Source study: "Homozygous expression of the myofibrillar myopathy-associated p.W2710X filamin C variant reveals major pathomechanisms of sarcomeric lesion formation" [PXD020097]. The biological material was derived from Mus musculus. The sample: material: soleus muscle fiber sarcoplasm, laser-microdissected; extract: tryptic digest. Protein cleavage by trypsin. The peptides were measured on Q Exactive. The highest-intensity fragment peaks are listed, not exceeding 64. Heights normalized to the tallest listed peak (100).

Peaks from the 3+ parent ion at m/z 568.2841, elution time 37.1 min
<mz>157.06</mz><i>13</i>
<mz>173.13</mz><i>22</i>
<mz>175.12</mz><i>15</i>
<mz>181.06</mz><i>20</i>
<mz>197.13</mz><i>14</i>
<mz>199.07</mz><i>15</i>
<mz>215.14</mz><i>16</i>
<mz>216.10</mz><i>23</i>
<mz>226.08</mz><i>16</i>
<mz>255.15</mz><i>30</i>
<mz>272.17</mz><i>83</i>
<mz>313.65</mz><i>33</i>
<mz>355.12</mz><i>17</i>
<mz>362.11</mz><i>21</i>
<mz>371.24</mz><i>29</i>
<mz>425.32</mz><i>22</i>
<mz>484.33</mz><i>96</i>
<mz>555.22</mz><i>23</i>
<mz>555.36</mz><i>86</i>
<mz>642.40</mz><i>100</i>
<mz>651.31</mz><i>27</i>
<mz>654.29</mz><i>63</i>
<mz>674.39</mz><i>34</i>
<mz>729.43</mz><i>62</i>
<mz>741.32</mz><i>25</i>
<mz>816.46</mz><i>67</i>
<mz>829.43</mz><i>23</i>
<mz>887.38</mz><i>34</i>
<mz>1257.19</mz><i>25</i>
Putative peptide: EDDRGVSQSSSALVPR
Certainty: 0.99
Modifications: none; Molecular formula: C68H115N23O28; Share of listed intensity explained: 71%; From protein: Junctophilin-1 (Jph1, Q9ET80); Observed mass: 1701.830 Da; Residues the ladder does not order: E1-Q8
What each peak is: 175.12 y1; 197.13 VP internal; 216.10 SQ internal; 255.15 y2-NH3; 272.17 y2; 371.24 y3; 484.33 y4; 555.22 b5-H2O; 555.36 y5; 642.40 y6; 654.29 b6-H2O; 729.43 y7; 741.32 b7-H2O; 816.46 y8; 887.38 b8